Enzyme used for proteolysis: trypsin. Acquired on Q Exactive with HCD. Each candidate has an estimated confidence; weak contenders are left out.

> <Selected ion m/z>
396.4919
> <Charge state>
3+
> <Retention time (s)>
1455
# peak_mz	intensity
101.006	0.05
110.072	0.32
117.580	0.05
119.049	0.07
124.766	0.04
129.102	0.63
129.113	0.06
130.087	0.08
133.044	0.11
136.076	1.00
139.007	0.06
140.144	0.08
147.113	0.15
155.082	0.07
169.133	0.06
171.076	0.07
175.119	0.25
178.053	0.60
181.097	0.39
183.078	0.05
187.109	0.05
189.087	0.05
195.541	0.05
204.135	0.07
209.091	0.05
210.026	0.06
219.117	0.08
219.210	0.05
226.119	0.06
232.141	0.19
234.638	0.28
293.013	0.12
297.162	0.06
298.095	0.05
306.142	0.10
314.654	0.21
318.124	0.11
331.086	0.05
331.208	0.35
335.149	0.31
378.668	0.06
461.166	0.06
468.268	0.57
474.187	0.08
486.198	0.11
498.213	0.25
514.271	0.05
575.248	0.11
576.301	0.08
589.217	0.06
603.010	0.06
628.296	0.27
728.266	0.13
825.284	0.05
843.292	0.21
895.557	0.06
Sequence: TDKDDDYC[Carbamidomethyl]R
Certainty: 0.99
Also possible: none in contention
Modified residues: carbamidomethylation on C8
Chemical formula: C46H70N14O21S
Precursor error: -1.8 ppm
Marked peaks: immonium R 129.113, immonium C(cam) 133.044, immonium Y 136.076, y1 175.119, a2 189.087, y2-NH3 318.124, y2 335.149, y7^2 486.198, y3 498.213, y5 728.266, y6-H2O 825.284, y6 843.292